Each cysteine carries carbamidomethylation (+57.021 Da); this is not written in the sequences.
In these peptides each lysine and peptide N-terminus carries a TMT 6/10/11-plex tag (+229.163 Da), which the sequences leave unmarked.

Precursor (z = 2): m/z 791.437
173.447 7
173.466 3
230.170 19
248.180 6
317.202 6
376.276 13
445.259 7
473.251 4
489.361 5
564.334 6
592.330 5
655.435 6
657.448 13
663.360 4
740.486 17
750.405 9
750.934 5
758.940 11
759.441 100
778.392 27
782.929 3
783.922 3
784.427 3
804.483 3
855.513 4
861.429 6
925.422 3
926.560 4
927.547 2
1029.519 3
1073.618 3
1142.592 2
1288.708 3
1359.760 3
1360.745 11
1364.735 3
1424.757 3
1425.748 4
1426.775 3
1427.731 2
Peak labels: y1 (376.276) | y2 (489.361) | y4 (657.448) | y5 (804.483) | b1 (317.202) | b2 (445.259) | b3 (592.330) | b4 (663.360) | b5 (778.392) | b6 (925.422) | y5-CH4SO (740.486) | y6-CH4SO (855.513) | y8-CH4SO (1073.618) | b6-CH4SO (861.429) | b8-CH4SO (1029.519) | a3 (564.334) | parent-CH4SO++ (759.441) | parent-NH3++ (782.929) | cleaved tag (230.170)
Leading candidate: SQFADM[Oxidation]PALK [0.99]
Chemical formula: C65[13C]8H118N14[15N]2O20S
Explained intensity: 72%
Backbone bonds with an ion: 8 of 9
Residues whose order the peaks leave open: P7-A8

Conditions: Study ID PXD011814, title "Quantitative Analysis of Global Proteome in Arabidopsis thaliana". In terms of species, the sample is from Arabidopsis thaliana. Conditions of this sample: material: seedling. The proteins had been digested by trypsin. How were the spectra acquired? On Q Exactive, using HCD.